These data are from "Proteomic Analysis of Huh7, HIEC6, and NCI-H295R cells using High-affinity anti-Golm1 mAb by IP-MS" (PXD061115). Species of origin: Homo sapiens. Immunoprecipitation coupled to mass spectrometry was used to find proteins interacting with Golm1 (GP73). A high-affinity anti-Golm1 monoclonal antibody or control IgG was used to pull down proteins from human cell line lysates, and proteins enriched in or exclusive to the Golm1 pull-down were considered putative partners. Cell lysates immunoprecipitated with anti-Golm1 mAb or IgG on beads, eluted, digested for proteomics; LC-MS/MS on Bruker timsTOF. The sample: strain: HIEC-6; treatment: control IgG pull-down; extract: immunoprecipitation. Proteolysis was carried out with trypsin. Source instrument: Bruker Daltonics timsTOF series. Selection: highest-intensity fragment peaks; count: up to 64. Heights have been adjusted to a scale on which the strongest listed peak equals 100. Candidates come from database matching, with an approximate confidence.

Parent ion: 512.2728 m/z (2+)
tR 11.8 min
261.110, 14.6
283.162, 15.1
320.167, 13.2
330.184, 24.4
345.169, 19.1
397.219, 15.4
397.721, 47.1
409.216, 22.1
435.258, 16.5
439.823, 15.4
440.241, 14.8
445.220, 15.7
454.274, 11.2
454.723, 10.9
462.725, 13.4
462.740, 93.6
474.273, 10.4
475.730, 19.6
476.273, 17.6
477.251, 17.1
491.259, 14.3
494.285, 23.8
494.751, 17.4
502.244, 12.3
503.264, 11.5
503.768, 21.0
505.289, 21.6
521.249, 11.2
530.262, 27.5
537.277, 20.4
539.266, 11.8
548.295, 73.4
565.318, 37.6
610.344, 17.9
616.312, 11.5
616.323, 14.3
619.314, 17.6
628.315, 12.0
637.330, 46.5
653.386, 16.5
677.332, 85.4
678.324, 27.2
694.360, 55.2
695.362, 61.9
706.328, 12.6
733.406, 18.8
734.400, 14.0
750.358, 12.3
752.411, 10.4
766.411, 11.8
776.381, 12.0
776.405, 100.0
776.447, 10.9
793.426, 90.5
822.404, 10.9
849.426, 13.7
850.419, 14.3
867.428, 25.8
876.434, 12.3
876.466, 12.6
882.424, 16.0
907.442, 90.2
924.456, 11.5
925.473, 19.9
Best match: VMVEAYRR
Conf.: confident
Modified residues: none; Formula: C44H74N14O12S; Theoretical neutral mass: 1022.5331 Da; Precursor mass error: -2.0 ppm; Bonds covered: 6 of 7; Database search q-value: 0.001; Protein: Golgin subfamily A member 3 (GOLGA3, Q08378); Protein positions: 850-857; Protein's organism: Homo sapiens; Order not shown by the fragments: Y6-R7
Ion assignments:
m/z 776.405: y6-NH3
m/z 462.740: y7^2+
m/z 793.426: y6
m/z 907.442: y7-NH3
m/z 677.332: y5-NH3
m/z 548.295: y4-NH3
m/z 694.360: y5
m/z 565.318: y4
m/z 530.262: b5
m/z 330.184: b3
m/z 494.285: y3
m/z 476.273: y3-H2O
m/z 477.251: y3-NH3
m/z 397.219: y6^2+
m/z 283.162: y4^2+
m/z 849.426: b7
m/z 503.264: precursor-H2O^2+